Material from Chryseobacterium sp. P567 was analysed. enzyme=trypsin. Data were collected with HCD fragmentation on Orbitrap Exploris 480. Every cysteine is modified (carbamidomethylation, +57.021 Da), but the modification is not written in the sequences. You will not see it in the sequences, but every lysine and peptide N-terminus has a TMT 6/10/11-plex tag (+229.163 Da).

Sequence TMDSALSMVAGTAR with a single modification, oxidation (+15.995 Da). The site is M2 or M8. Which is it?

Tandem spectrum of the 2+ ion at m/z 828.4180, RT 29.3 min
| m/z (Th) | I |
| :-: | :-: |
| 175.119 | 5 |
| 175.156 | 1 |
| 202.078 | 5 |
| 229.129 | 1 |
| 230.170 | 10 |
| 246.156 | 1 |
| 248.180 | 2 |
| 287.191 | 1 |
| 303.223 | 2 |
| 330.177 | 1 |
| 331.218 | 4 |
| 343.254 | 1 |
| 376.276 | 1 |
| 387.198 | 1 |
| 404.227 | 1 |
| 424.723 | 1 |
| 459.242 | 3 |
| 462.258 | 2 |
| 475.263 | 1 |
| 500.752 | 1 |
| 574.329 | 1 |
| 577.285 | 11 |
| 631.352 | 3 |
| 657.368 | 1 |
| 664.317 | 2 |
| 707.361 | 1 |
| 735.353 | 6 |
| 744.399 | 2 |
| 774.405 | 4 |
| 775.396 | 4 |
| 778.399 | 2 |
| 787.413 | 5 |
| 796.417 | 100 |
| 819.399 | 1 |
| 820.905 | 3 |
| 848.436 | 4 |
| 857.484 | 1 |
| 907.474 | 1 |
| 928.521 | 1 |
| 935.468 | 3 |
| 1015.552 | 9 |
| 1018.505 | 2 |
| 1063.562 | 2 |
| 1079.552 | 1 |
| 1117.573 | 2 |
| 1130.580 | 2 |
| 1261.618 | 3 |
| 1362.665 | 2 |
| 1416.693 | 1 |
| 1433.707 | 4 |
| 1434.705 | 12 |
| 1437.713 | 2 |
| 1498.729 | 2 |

What is seen for b3 at 577.285, b5 at 735.353 and b6 at 848.436 fits M8 and does not fit M2. TMDSALSM(ox)VAGTAR, modified at M8.

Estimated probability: 99%
Peak identities: [(175.119, "y1"), (229.129, "y2-17"), (230.170, "whole tag"), (246.156, "y2"), (303.223, "a1"), (330.177, "y3-17"), (331.218, "b1"), (387.198, "y4-17"), (404.227, "y4"), (462.258, "b2"), (475.263, "y5"), (574.329, "y6"), (577.285, "b3"), (657.368, "y7-64"), (664.317, "b4"), (707.361, "a5"), (735.353, "b5"), (744.399, "y8-64"), (796.417, "prec-64(2+)"), (848.436, "b6"), (857.484, "y9-64"), (907.474, "a7"), (928.521, "y10-64"), (935.468, "b7"), (1015.552, "y11-64"), (1018.505, "b8-64"), (1079.552, "y11"), (1117.573, "b9-64"), (1130.580, "y12-64"), (1261.618, "y13-64")]